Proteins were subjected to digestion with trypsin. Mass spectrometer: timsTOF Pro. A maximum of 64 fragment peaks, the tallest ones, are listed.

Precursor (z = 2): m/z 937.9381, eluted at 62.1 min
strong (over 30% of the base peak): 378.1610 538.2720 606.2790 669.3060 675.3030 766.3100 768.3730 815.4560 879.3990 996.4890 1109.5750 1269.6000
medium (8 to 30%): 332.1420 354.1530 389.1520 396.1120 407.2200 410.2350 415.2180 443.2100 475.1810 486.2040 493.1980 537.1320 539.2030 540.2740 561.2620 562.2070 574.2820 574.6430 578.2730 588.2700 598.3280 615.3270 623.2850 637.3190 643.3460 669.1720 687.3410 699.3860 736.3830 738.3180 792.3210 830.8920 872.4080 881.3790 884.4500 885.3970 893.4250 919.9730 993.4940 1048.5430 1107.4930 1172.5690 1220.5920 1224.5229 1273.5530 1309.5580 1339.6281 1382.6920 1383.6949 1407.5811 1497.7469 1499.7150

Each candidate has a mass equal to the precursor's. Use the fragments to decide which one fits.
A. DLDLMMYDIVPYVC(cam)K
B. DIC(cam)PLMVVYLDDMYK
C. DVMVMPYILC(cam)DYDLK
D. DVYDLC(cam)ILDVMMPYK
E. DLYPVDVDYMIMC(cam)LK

Answer: D, DVYDLC(cam)ILDVMMPYK. How many b and y ions does each candidate match? 2 for A, 2 for B, 1 for C, 14 for D and 1 for E.

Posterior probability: 99%
Fragment annotation: y8+ = 996.4890; b5+ = 606.2790; y4+ = 538.2720; y10+ = 1269.6000; b6+ = 766.3100; b7+ = 879.3990; y9+ = 1109.5750; y5+ = 669.3060; b3+ = 378.1610; y6+ = 768.3730; int. DLC(cam) = 389.1520; b4-H2O+ = 475.1810; a6+ = 738.3180; b4+ = 493.1980; y13++ = 830.8920; b9+ = 1107.4930; y11+ M+1 = 1383.6949; b5-H2O+ = 588.2700; y11+ = 1382.6920